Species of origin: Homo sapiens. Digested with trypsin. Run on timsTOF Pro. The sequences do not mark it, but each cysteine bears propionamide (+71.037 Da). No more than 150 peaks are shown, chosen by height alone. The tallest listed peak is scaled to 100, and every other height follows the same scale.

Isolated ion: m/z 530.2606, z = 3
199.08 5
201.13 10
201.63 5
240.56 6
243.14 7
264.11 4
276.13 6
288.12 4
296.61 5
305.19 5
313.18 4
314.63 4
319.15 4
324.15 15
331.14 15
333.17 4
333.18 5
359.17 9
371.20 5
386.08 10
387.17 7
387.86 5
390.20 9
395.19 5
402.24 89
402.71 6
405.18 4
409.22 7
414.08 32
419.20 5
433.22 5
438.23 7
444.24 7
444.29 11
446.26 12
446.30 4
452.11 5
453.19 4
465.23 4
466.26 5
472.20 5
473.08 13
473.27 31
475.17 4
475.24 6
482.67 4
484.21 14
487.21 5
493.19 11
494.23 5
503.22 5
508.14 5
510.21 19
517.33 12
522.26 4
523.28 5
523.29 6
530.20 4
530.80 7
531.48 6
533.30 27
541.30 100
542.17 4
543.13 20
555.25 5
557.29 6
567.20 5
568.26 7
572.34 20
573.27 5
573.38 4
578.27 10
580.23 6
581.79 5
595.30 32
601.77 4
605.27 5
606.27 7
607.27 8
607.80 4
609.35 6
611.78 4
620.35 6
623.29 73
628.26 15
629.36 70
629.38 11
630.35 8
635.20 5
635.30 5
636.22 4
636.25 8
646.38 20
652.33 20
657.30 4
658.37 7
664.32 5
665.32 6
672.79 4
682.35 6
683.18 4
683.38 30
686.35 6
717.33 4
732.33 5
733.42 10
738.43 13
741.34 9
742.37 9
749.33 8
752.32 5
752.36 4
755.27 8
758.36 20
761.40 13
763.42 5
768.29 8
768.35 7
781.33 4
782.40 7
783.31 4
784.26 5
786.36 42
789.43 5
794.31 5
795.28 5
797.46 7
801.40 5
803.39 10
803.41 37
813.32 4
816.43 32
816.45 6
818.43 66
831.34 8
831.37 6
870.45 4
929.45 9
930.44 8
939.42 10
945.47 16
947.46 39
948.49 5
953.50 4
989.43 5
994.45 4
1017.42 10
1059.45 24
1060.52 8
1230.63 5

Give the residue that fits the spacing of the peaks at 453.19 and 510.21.
The spacing comes out at 57.02. That corresponds to glycine (G), residue mass 57.02.

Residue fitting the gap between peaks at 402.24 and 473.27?
Difference 71.03, in line with alanine (A) (residue mass 71.04).

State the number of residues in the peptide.
14 residues.

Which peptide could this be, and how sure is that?
WHEGLYCGVAPSAK (prob. 99%)

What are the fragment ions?
y2-NH3: 201.13
y3: 305.19
b2: 324.15
int. CGV: 331.14
y4: 402.24
b3: 453.19
y5: 473.27
b4: 510.21
y6: 572.34
a5: 595.30
b5-H2O: 605.27
b5: 623.29
y7: 629.36
a6: 758.36
b6-H2O: 768.35
b6: 786.36
y8: 803.41
a8: 989.43
b8: 1017.42